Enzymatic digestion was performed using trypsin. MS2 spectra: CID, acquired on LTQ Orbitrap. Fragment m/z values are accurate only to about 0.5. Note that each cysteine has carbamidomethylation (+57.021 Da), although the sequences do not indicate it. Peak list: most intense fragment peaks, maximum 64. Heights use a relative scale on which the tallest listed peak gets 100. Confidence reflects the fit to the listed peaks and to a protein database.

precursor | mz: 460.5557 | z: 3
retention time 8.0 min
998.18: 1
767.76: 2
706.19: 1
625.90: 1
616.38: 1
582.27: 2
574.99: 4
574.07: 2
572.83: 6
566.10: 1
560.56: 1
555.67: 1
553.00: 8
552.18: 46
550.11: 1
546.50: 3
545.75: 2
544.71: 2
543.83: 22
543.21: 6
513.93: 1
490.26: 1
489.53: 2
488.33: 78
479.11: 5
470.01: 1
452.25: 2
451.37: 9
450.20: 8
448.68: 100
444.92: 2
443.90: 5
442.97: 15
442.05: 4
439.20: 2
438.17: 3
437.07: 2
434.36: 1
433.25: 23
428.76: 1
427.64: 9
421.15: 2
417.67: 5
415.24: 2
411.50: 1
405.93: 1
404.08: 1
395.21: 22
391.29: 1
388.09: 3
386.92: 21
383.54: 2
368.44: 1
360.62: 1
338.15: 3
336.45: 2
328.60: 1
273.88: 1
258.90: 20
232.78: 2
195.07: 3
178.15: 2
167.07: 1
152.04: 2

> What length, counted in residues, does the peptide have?
12 amino acid residues.

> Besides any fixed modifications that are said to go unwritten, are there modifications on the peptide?
Modified: yes (oxidation on M2).

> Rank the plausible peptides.
EM[Oxidation]QGENESLKAK, probability 98%

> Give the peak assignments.
- 546.50: y(5)
- 338.15: y(6) 2+
- 395.21: y(7) 2+
- 488.33: y(9) 2+
- 552.18: y(10) 2+
- 258.90: b(2)-H2O
- 572.83: b(10)-H2O 2+

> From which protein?
Alanine--tRNA ligase (alaS, A0A2T5IR94), residues 747 to 758.